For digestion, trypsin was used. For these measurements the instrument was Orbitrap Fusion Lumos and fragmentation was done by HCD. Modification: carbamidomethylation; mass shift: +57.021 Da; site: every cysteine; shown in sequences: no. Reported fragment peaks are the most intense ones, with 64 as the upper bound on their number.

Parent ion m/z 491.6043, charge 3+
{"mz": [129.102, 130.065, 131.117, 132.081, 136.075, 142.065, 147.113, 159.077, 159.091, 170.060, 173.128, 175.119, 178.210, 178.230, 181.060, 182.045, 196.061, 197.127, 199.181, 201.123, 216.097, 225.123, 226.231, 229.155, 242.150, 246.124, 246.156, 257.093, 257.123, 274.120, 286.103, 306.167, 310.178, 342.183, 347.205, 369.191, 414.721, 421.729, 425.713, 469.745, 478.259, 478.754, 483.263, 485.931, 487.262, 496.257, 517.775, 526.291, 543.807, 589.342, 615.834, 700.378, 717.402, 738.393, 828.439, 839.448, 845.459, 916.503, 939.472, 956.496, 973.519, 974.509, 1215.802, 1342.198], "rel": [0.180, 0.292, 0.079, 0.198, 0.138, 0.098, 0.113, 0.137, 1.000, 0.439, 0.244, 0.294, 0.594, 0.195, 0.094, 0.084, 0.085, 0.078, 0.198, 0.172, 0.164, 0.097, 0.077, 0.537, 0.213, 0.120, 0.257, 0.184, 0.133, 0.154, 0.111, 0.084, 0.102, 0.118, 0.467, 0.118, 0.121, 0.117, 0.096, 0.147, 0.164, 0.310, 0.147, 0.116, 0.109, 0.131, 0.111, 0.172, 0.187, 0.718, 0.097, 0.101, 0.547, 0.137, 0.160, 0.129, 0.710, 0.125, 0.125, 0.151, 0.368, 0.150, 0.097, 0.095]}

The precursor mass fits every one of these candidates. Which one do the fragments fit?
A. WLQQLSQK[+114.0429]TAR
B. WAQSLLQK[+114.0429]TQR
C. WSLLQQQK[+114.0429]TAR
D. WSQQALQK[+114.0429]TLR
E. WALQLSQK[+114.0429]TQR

Candidate C, WSLLQQQK[+114.0429]TAR.

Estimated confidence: 99%
What each peak is: imm W 159.09, SL-CO internal 173.13, y1+ 175.12, SL internal 201.12, LQ internal 242.15, a2+ 246.12, y2+ 246.16, QQ internal 257.12, b2+ 274.12, y3+ 347.21, b3-H2O+ 369.19, y6-NH3++ 414.72, y7-H2O++ 478.26, y7-NH3++ 478.75, precursor-NH3+++ 485.93, y7++ 487.26, y8++ 543.81, y4+ 589.34, y5-NH3+ 700.38, y5+ 717.40, b6-H2O+ 738.39, y6-NH3+ 828.44, y6+ 845.46, y7-NH3+ 956.50, y7+ 973.52